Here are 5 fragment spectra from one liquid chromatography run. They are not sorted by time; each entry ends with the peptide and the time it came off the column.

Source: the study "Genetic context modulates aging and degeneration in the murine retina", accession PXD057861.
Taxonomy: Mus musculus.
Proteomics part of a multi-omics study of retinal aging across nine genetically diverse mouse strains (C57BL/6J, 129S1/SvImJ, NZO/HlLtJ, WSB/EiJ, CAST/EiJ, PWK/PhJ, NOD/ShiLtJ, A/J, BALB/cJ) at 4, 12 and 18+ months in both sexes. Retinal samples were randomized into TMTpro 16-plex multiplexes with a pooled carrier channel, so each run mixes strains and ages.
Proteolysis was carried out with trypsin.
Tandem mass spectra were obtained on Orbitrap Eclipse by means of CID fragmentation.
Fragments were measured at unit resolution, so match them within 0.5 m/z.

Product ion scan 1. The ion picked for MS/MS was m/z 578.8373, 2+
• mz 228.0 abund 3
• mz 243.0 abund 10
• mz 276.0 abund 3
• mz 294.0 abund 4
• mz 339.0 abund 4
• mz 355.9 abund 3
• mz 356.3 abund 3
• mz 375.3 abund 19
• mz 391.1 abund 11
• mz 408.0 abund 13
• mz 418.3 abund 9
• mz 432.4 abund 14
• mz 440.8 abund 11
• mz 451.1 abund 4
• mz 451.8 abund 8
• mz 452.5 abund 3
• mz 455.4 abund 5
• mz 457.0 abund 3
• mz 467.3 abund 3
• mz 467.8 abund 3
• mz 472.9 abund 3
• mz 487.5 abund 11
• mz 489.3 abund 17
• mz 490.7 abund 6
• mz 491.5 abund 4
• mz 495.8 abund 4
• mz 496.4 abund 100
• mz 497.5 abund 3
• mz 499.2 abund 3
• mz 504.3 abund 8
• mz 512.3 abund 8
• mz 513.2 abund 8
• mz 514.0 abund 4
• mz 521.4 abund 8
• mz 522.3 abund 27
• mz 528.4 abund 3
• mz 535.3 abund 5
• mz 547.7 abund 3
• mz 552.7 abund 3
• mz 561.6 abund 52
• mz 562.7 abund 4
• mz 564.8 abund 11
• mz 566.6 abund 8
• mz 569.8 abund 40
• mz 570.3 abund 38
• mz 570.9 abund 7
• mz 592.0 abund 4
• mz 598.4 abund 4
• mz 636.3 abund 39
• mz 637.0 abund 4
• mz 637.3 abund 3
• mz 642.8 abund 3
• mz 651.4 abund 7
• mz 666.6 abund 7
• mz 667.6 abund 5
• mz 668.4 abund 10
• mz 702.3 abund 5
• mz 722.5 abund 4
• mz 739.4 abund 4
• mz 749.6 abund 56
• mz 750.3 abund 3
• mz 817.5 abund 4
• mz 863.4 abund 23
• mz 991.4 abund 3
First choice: (+304.21)-LAFLNQF (prob. 0.99)
Peak labels: 276.0 (y2-H2O), 391.1 (y3-NH3), 408.0 (y3), 418.3 (b1), 489.3 (b2), 504.3 (y4-NH3), 521.4 (y4), 569.8 (prec-H2O++), 636.3 (b3), 651.4 (y5-NH3), 668.4 (y5), 739.4 (y6), 749.6 (b4), 863.4 (b5), 991.4 (b6)
RT (min): 133.8

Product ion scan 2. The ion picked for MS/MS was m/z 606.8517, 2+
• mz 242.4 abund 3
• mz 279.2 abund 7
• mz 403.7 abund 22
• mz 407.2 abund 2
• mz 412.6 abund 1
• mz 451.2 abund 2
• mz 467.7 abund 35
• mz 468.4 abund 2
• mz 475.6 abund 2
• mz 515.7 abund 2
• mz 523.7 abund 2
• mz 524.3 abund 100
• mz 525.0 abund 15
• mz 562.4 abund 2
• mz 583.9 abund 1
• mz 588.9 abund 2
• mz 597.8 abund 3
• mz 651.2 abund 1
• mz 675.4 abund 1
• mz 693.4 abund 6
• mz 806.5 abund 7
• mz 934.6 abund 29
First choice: (+304.21)-GLSMLQLF (prob. 0.99)
Peak labels: 279.2 (y2), 407.2 (y3), 562.4 (b3), 597.8 (prec-H2O++), 675.4 (b4-H2O), 693.4 (b4), 806.5 (b5), 934.6 (b6)
RT (min): 148.3

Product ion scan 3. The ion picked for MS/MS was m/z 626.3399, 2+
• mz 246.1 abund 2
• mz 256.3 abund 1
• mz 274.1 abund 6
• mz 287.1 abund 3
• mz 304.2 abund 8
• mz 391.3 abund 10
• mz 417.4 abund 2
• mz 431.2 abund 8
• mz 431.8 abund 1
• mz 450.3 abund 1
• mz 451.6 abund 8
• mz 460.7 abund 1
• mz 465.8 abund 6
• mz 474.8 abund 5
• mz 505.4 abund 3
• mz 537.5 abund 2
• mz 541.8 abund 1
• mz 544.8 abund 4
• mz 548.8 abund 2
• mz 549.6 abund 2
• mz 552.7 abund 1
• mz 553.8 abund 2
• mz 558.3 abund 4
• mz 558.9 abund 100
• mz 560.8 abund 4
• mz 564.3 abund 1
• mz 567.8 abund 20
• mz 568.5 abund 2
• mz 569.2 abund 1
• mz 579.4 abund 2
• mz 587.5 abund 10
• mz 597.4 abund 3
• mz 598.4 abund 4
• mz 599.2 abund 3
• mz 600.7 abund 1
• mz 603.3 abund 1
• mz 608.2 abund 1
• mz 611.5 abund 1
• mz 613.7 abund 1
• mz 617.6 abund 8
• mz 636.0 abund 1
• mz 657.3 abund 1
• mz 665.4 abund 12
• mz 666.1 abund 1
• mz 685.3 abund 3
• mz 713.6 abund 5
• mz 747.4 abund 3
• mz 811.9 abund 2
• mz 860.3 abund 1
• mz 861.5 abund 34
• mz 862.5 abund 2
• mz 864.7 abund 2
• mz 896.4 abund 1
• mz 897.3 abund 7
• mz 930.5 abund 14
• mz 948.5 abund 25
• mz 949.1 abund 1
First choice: (+304.21)-SLC(+57.02)PVSWV (prob. 0.98)
Peak labels: 287.1 (y2-NH3), 304.2 (y2), 391.3 (y3), 505.4 (b2), 587.5 (y5), 617.6 (prec-H2O++), 665.4 (b3), 747.4 (y6), 861.5 (b5), 862.5 (b5 M+1), 930.5 (b6-H2O), 948.5 (b6)
RT (min): 117.4

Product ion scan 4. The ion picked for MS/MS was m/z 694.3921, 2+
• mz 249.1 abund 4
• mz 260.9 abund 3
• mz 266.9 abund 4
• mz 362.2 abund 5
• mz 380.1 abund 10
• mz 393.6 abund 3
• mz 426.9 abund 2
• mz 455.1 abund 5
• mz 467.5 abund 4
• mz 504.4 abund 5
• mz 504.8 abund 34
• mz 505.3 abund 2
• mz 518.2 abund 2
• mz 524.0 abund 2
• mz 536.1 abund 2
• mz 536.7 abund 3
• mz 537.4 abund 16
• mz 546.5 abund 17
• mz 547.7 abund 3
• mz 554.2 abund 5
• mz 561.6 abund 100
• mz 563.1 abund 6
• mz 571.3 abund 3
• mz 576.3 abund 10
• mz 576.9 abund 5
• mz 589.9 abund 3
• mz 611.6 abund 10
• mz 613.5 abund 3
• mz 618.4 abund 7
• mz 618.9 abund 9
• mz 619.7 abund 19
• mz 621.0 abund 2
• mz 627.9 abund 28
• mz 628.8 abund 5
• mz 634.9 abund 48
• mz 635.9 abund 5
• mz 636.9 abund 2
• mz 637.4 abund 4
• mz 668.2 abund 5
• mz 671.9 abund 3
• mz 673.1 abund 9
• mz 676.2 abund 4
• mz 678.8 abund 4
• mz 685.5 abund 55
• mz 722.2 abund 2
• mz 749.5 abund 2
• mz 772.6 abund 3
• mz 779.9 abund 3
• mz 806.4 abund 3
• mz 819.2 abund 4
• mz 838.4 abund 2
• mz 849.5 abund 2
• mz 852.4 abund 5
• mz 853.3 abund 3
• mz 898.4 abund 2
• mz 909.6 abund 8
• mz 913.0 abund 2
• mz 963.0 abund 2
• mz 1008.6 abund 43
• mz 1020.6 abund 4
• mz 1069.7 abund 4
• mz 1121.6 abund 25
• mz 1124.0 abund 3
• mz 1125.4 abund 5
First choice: (+304.21)-FSDVVGVIFT (prob. 0.99)
Peak labels: 249.1 (y2-H2O), 362.2 (y3-H2O), 380.1 (y3), 518.2 (y5-H2O), 536.1 (y5), 634.9 (y6), 635.9 (y6 M+1), 685.5 (prec-H2O++), 849.5 (y8), 852.4 (b5), 853.3 (b5 M+1), 909.6 (b6), 1008.6 (b7), 1121.6 (b8)
RT (min): 144.3

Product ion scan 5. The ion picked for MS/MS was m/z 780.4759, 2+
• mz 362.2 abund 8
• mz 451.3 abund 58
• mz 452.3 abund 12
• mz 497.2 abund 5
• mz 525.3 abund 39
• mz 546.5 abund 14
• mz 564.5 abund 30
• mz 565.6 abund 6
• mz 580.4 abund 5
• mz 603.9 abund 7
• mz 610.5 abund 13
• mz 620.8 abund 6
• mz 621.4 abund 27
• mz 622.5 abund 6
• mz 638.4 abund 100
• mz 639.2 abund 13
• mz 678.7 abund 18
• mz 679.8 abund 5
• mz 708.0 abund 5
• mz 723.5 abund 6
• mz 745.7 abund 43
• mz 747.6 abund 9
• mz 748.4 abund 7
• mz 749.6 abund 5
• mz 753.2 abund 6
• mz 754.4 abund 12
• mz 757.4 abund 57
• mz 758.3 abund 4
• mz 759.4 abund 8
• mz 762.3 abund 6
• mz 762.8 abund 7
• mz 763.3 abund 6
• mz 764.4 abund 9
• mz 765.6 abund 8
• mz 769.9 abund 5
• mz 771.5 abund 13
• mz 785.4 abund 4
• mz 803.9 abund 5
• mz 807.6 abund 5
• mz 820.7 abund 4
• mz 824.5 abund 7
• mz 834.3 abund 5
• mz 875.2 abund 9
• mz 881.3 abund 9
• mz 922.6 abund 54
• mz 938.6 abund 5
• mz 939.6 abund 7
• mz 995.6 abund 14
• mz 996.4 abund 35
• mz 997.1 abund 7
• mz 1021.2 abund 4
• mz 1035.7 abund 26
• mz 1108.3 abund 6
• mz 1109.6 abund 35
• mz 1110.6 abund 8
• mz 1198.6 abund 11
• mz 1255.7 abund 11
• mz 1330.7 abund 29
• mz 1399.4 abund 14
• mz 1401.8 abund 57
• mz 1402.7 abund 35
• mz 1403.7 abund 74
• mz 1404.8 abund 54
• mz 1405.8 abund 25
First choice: (+304.21)-GYLFPGGLK(+304.21) (prob. 0.99)
Peak labels: 362.2 (b1), 451.3 (y1), 452.3 (y1 M+1), 497.2 (a2), 525.3 (b2), 564.5 (y2), 565.6 (y2 M+1), 610.5 (a3), 621.4 (y3), 622.5 (y3 M+1), 638.4 (b3), 639.2 (b3 M+1), 771.5 (prec-H2O++), 785.4 (b4), 922.6 (y6), 939.6 (b6), 996.4 (b7), 1035.7 (y7), 1109.6 (b8), 1110.6 (b8 M+1), 1198.6 (y8)
RT (min): 95.7